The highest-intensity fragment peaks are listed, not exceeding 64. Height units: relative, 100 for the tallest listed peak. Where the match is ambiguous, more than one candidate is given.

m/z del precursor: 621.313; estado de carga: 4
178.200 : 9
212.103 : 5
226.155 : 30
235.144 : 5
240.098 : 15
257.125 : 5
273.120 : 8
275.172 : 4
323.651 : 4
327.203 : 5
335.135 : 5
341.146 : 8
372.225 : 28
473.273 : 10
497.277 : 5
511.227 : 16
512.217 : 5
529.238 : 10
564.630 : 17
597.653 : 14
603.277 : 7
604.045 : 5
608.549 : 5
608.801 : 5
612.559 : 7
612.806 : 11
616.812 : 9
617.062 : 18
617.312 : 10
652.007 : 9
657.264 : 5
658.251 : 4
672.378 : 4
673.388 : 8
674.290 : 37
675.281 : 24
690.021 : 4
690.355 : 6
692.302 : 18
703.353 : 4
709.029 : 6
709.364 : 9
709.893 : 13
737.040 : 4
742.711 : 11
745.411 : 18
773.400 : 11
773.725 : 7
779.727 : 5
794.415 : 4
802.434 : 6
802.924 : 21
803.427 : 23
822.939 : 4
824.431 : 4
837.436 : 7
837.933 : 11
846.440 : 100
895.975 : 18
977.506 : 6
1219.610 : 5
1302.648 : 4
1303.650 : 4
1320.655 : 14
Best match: QQTGNYVSDAFNRAKETVTPKQ
ID confidence: very high
Runners-up: n/a
Chemical formula: C106H168N32O37
Calculated monoisotopic mass: 2481.2248 Da
Share of listed intensity explained: 80%
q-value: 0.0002
Protein: Uncharacterized protein (LOC112289950, A9SU25)
Location: 169-190
Measured neutral mass: 2481.223 Da
Peak annotations: y_15^2 at 846.440 | b_6-18 at 674.290 | int PK at 226.155 | y_3 at 372.225 | b_6-17 at 675.281 | y_14^2 iso1 at 803.427 | y_14^2 at 802.924 | y_13^2 at 745.411 | y_16^2 at 895.975 | b_6 at 692.302 | p-17^4 at 617.062 | y_15^3 at 564.630 | b_5-18 at 511.227 | b_2-17 at 240.098 | y_16^3 at 597.653 | y_12^2 at 709.893 | y_20^3 at 742.711 | y_15-17^2 at 837.933 | y_4 at 473.273 | p-17^4 iso1 at 617.312 | b_5 at 529.238 | y_17^3 at 652.007 | y_19^3 iso1 at 709.364 | p-18^4 at 616.812 | b_3-17 at 341.146 | y_6 at 673.388 | int TGN at 273.120 | y_15-18^2 at 837.436 | y_17^2 at 977.506 | y_7 at 802.434 | y_19^3 at 709.029 | y_18^3 iso1 at 690.355 | int TPK at 327.203 | int GNY at 335.135 | y_13^3 at 497.277 | b_2 at 257.125 | y_18^3 at 690.021 | y_2 at 275.172 | y_14-17^2 at 794.415

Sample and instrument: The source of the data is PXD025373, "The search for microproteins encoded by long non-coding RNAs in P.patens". The sample under study is from Physcomitrium patens. Recorded for this sample: material: gametophore; extract: endogenous peptides. Protease treatment was omitted before the peptides were measured. The measurements used Q Exactive HF as the mass spectrometer and HCD for fragmentation.